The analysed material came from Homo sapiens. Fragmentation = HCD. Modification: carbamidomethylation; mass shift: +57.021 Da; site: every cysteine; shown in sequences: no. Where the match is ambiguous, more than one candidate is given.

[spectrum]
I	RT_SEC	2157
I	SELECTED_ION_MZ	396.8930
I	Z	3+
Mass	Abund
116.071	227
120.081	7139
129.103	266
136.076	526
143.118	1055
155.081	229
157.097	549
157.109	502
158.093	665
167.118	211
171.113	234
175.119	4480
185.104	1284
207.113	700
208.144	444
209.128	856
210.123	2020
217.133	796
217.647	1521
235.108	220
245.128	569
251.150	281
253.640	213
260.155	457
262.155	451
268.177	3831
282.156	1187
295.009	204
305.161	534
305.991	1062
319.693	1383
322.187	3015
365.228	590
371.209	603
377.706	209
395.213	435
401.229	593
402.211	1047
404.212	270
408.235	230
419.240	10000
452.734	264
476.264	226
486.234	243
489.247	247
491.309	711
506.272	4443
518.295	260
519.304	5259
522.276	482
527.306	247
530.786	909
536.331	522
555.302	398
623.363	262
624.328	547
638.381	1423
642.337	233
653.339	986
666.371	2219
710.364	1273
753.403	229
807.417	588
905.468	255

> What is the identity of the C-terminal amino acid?
R = arginine.

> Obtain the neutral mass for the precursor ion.
M = (m/z − 1.00728) × 3 = 1187.657 Da.

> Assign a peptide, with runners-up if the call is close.
KRPPGFSPFR
Probability: 0.99
Alternative assignments: none close

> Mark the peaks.
immonium F 120.081
int(PG) 155.081
y1-H2O 157.109
y1-NH3 158.093
y1 175.119
int(FS-CO) 207.113
y3^2+ 210.123
int(FS) 235.108
y4-NH3^2+ 245.128
y4^2+ 253.640
b5-NH3^2+ 260.155
b2-NH3 268.177
y2-NH3 305.161
y2 322.187
b3-NH3 365.228
y3-H2O 401.229
y3-NH3 402.211
y7^2+ 404.212
int(RPPG) 408.235
y3 419.240
y8^2+ 452.734
int(PPGFS) 486.234
y4-NH3 489.247
y4 506.272
b5-NH3 519.304
y9-NH3^2+ 522.276
y9^2+ 530.786
b5 536.331
y5 653.339
b6-NH3 666.371
y6 710.364
b7-NH3 753.403
y7 807.417

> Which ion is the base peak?
Assignment for m/z 419.240: y3, i.e. the last 3 residues (PFR), charge 1+.

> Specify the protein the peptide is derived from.
Kininogen-1 (KNG1, P01042), residues 380 to 389.